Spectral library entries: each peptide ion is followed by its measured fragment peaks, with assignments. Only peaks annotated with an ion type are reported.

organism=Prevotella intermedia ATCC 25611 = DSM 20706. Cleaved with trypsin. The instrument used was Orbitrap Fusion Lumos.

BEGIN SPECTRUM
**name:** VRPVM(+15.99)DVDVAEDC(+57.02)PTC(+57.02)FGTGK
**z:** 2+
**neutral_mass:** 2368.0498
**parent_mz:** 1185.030
质荷比 & 相对强度 & 归属 \\
129.102 & 12 & y1-H2O+ \\
133.043 & 10 & C(cam) immonium \\
147.113 & 7 & y1+ \\
204.134 & 27 & y2+ \\
239.150 & 35 & b2-NH3+ \\
256.177 & 17 & b2+ \\
305.181 & 25 & y3+ \\
362.203 & 47 & y4+ \\
365.127 & 11 & int. C(+57.02)FG \\
509.271 & 39 & y5+ \\
650.363 & 33 & b6-CH4SO+ \\
669.301 & 37 & y6+ \\
671.823 & 11 & b12++ \\
714.358 & 17 & b6+ \\
864.456 & 39 & b8-CH4SO+ \\
867.403 & 43 & y8+ \\
928.453 & 23 & b8+ \\
963.524 & 13 & b9-CH4SO+ \\
1027.430 & 44 & y9+ \\
1034.564 & 18 & b10-CH4SO+ \\
1098.555 & 14 & b10+ \\
1142.462 & 14 & y10+ \\
1153.030 & 100 & prec-CH4SO++ \\
1163.599 & 20 & b11-CH4SO+ \\
1176.024 & 11 & prec-H2O++ \\
1227.594 & 15 & b11+ \\
1278.633 & 56 & b12-CH4SO+ \\
1342.626 & 47 & b12+ \\
1438.652 & 22 & b13-CH4SO+ \\
1439.662 & 24 & b13-CH4SO+ isotope \\
1441.609 & 14 & y13+ \\
1502.671 & 23 & b13+ \\
END SPECTRUM
ID confidence: almost certain, 99%

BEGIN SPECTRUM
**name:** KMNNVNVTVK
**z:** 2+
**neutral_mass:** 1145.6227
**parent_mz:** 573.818
质荷比 & 相对强度 & 归属 \\
84.080 & 39 & K-NH3 immonium \\
101.107 & 7 & a1+ \\
104.052 & 10 & M immonium \\
129.102 & 100 & y1-H2O+ \\
130.086 & 25 & y1-NH3+ \\
147.113 & 56 & y1+ \\
228.170 & 6 & y2-H2O+ \\
242.131 & 7 & b2-H2O+ \\
246.181 & 17 & y2+ \\
260.142 & 5 & b2+ \\
347.227 & 15 & y3+ \\
451.229 & 8 & b8++ \\
560.339 & 19 & y5+ \\
565.307 & 18 & prec-NH3++ \\
659.407 & 7 & y6+ \\
684.312 & 6 & b6-NH3+ \\
701.340 & 11 & b6+ \\
756.430 & 6 & y7-NH3+ \\
773.455 & 7 & y7+ \\
800.411 & 13 & b7+ \\
883.443 & 13 & b8-H2O+ \\
887.492 & 40 & y8+ \\
901.453 & 20 & b8+ \\
1000.526 & 8 & b9+ \\
1001.526 & 8 & b9+ isotope \\
1018.531 & 34 & y9+ \\
END SPECTRUM
ID confidence: almost certain, 99%

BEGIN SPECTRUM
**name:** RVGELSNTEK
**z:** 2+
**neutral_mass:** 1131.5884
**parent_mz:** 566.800
质荷比 & 相对强度 & 归属 \\
84.080 & 15 & K-NH3 immonium \\
86.096 & 9 & L/I immonium \\
102.054 & 23 & E immonium \\
129.102 & 76 & y1-H2O+ \\
130.086 & 39 & y1-NH3+ \\
147.112 & 100 & y1+ \\
202.082 & 10 & int. SN \\
258.145 & 28 & y2-H2O+ \\
276.154 & 25 & y2+ \\
377.203 & 18 & y3+ \\
420.221 & 31 & b8-H2O++ \\
429.226 & 15 & b8++ \\
442.240 & 29 & b4+ \\
555.325 & 28 & b5+ \\
557.796 & 40 & prec-H2O++ \\
558.292 & 72 & prec-NH3++ \\
642.357 & 39 & b6+ \\
756.398 & 64 & b7+ \\
829.455 & 27 & a8+ \\
839.431 & 19 & b8-H2O+ \\
857.447 & 47 & b8+ \\
958.491 & 22 & a9+ \\
959.493 & 27 & a9+ isotope \\
986.488 & 65 & b9+ \\
987.489 & 78 & b9+ isotope \\
END SPECTRUM
ID confidence: almost certain, 99%

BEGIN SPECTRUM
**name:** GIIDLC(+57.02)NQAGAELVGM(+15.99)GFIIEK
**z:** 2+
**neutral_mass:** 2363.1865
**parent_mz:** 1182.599
质荷比 & 相对强度 & 归属 \\
133.043 & 40 & C(cam) immonium \\
143.118 & 30 & a2+ \\
147.113 & 33 & y1+ \\
276.155 & 45 & y2+ \\
284.196 & 33 & b3+ \\
389.239 & 44 & y3+ \\
399.224 & 87 & b4+ \\
502.325 & 35 & y4+ \\
706.412 & 46 & y6+ \\
846.471 & 100 & y8-CH4SO+ \\
910.470 & 76 & y8+ \\
914.432 & 60 & b8+ \\
1322.689 & 28 & y12+ \\
1379.719 & 83 & y13+ \\
END SPECTRUM
ID confidence: almost certain, 99%

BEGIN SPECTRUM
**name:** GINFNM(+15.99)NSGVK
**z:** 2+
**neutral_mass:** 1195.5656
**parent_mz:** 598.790
质荷比 & 相对强度 & 归属 \\
86.096 & 10 & L/I immonium \\
87.055 & 8 & N immonium \\
120.080 & 12 & F immonium \\
129.102 & 13 & y1-H2O+ \\
130.086 & 6 & y1-NH3+ \\
143.118 & 100 & a2+ \\
147.112 & 16 & y1+ \\
171.113 & 32 & b2+ \\
234.123 & 30 & int. NF-CO \\
246.181 & 3 & y2+ \\
262.085 & 2 & int. NM(+15.99) \\
262.118 & 12 & int. NF \\
268.129 & 2 & b3-NH3+ \\
285.155 & 29 & b3+ \\
303.202 & 8 & y3+ \\
376.161 & 2 & int. NFN \\
383.181 & 3 & y7++ \\
390.234 & 9 & y4+ \\
404.228 & 3 & a4+ \\
432.224 & 3 & b4+ \\
456.715 & 10 & y8++ \\
504.277 & 13 & y5+ \\
505.224 & 3 & y9-NH3++ \\
513.738 & 5 & y9++ \\
587.314 & 8 & y6-CH4SO+ \\
589.786 & 3 & prec-H2O++ \\
651.312 & 19 & y6+ \\
701.357 & 25 & y7-CH4SO+ \\
748.328 & 9 & y7-NH3+ \\
765.355 & 57 & y7+ \\
848.425 & 22 & y8-CH4SO+ \\
912.422 & 32 & y8+ \\
962.468 & 26 & y9-CH4SO+ \\
1009.439 & 13 & y9-NH3+ \\
1026.465 & 36 & y9+ \\
END SPECTRUM
ID confidence: almost certain, 99%

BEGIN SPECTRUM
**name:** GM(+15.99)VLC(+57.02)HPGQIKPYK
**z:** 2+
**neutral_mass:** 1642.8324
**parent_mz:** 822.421
质荷比 & 相对强度 & 归属 \\
110.071 & 7 & H immonium \\
129.102 & 19 & y1-H2O+ \\
147.112 & 16 & y1+ \\
205.063 & 41 & b2+ \\
233.128 & 28 & int. PY-CO \\
235.118 & 4 & int. HP \\
240.134 & 15 & b3-CH4SO+ \\
261.123 & 20 & int. PY \\
276.137 & 5 & a3+ \\
283.139 & 25 & int. PGQ \\
292.165 & 4 & y2-H2O+ \\
298.097 & 8 & int. C(+57.02)H \\
304.132 & 32 & b3+ \\
310.175 & 25 & y2+ \\
353.218 & 5 & b4-CH4SO+ \\
389.218 & 11 & y3-H2O+ \\
396.224 & 17 & int. PGQI \\
407.228 & 100 & y3+ \\
417.216 & 7 & b4+ \\
513.247 & 5 & b5-CH4SO+ \\
524.318 & 27 & int. PGQIK \\
534.302 & 4 & y9++ \\
535.322 & 18 & y4+ \\
577.245 & 4 & b5+ \\
650.306 & 25 & b6-CH4SO+ \\
670.859 & 6 & y11++ \\
671.361 & 8 & y11++ isotope \\
686.310 & 13 & a6+ \\
714.306 & 15 & b6+ \\
720.392 & 7 & y12++ \\
720.894 & 8 & y12++ isotope \\
790.422 & 37 & prec-CH4SO++ \\
790.924 & 53 & prec-CH4SO++ isotope \\
813.916 & 5 & prec-NH3++ \\
833.487 & 9 & y7+ \\
930.539 & 68 & y8+ \\
932.439 & 12 & b9-CH4SO+ \\
996.435 & 6 & b9+ \\
1045.522 & 17 & b10-CH4SO+ \\
1067.596 & 18 & y9+ \\
1081.525 & 6 & a10+ \\
1109.521 & 12 & b10+ \\
1173.617 & 27 & b11-CH4SO+ \\
1227.626 & 21 & y10+ \\
1237.614 & 13 & b11+ \\
1238.617 & 15 & b11+ isotope \\
1340.711 & 10 & y11+ \\
1341.713 & 10 & y11+ isotope \\
END SPECTRUM
ID confidence: almost certain, 99%